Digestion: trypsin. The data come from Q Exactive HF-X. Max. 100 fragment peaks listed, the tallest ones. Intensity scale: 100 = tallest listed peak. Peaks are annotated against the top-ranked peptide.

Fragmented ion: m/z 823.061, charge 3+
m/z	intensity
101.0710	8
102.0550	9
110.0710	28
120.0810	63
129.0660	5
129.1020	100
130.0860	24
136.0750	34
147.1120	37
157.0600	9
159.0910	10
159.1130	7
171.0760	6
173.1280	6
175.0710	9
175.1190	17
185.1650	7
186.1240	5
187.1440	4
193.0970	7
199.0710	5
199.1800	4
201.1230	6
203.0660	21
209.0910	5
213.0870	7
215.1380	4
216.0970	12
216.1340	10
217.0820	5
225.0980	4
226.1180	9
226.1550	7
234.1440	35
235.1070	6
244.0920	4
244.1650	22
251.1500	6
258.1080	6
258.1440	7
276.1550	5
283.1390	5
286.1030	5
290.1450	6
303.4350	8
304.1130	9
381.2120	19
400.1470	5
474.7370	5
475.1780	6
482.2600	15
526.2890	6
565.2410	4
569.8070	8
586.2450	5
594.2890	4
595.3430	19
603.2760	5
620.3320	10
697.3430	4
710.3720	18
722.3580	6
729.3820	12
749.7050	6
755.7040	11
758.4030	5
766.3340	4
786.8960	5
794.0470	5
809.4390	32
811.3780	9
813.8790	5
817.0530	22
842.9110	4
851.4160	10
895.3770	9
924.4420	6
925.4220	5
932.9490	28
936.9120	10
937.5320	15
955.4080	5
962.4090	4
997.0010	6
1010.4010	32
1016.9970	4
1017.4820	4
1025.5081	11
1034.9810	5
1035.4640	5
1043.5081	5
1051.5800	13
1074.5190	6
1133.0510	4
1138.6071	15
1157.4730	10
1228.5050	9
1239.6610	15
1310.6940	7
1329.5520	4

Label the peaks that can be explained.
147.1120	y1
234.1440	y2
381.2120	y3
482.2600	y4
595.3430	y5
710.3720	y6
809.4390	y7
937.5320	y8
1051.5800	y9
526.2890	y9²⁺
1138.6071	y10
569.8070	y10²⁺
1239.6610	y11
620.3320	y11²⁺
1310.6940	y12
729.3820	y13²⁺
786.8960	y14²⁺
851.4160	y15²⁺
932.9490	y16²⁺
997.0010	y17²⁺
1025.5081	y18²⁺
1133.0510	y20²⁺
755.7040	y20³⁺
794.0470	y21³⁺
203.0660	b2
304.1130	b3
475.1780	b5
603.2760	b6
766.3340	b7
895.3770	b8
1010.4010	b9
1157.4730	b10
1228.5050	b11
1329.5520	b12
936.9120	b17²⁺
129.1020	y1-H2O
130.0860	y1-NH3
216.1340	y2-H2O
842.9110	y15-NH3²⁺
924.4420	y16-NH3²⁺
1016.9970	y18-NH3²⁺
286.1030	b3-H2O
400.1470	b4-H2O
586.2450	b6-NH3
1034.9810	b19-H2O²⁺
1035.4640	b19-NH3²⁺
175.0710	a2
817.0530	precursor-H2O³⁺
186.1240	internal GK
187.1440	internal LT-CO
199.0710	internal DT-H2O
215.1380	internal LT
216.0970	internal TN
217.0820	internal DT
235.1070	internal FS
102.0550	immonium E
120.0810	immonium F
136.0750	immonium Y

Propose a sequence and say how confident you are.
* SDTNGKYEDFATSNKVDLTFSK	99%